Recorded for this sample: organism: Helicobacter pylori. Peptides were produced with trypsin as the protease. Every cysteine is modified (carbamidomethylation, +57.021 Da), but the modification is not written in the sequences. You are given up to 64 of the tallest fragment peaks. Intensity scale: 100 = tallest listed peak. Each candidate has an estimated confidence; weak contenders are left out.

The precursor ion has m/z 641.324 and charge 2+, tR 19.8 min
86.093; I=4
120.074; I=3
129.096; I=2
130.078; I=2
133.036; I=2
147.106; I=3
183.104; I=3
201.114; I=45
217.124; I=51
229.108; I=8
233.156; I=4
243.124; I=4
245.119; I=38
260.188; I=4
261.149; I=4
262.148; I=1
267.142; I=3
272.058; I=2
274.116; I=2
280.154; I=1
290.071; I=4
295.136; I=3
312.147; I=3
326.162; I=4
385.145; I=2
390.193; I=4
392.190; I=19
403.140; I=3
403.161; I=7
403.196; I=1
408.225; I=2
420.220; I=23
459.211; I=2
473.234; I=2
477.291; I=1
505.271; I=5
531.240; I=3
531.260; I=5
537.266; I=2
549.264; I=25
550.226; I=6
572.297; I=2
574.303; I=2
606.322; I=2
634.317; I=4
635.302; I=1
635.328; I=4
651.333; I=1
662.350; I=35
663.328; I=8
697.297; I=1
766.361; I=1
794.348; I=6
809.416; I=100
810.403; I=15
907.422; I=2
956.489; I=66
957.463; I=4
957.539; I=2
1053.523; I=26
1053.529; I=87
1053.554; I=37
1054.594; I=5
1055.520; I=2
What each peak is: 809.42 = y6; 956.49 = y7; 1053.55 = y8; 662.35 = y5; 549.26 = y4; 420.22 = y3; 403.16 = int LEC; 550.23 = int FLEC; 794.35 = int PFFLEC; 531.26 = y4-H2O; 86.09 = imm. L/I; 634.32 = int PFFLE; 326.16 = b3; 408.23 = int FFL; 473.23 = b4; 537.27 = int FFLE; 403.20 = y3-NH3
Top hit: DLPFFLECLK - confident
Molecular formula: C61H92N12O16S; Theoretical neutral mass: 1280.6475 Da; Bond coverage: 6 of 9; Source protein: L-glutamate gamma-semialdehyde dehydrogenase (BB413_01560, A0A2A6XG62); Location: 1079-1088; Observed mass: 1280.633 Da; Stretches of unproven order: D1-L2, C8-K10